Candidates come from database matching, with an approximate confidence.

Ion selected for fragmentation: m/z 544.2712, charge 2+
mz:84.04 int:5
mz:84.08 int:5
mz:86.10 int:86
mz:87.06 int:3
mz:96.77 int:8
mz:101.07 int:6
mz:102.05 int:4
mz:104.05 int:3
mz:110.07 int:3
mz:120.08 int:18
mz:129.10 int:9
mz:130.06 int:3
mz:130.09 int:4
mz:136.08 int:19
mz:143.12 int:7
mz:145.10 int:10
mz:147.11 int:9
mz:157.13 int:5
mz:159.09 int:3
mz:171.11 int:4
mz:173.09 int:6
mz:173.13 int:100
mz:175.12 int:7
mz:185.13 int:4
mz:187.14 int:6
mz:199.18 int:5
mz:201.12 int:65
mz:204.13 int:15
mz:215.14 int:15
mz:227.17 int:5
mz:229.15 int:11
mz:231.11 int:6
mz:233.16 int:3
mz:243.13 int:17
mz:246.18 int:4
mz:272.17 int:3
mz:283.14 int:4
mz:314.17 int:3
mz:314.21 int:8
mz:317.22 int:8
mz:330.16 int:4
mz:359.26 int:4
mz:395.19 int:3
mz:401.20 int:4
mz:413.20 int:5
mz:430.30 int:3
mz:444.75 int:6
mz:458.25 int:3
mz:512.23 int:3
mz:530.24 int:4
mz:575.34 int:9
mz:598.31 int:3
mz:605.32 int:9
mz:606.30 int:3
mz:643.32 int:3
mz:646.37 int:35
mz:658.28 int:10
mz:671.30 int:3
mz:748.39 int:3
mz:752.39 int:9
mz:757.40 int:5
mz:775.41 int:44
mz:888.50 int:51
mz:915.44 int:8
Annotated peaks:
120.08	immonium F
136.08	immonium Y
145.10	a2
159.09	immonium W
173.09	b2
175.12	y1
272.17	y2
458.25	y3
605.32	y4
752.39	y5
915.44	y6
Peptide: TAYFFWPR (0.90)
Calculated mass: 1086.5287 Da
Mass error: -0.8 ppm
Share of listed intensity explained: 13%
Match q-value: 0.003
Peptide ends: one end was not made by the enzyme

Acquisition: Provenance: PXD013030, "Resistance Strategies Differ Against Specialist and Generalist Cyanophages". Sample conditions: organism: Synechococcus; treatment: cyanophage infection. Protein cleavage by trypsin. Acquisition: HCD on Q Exactive.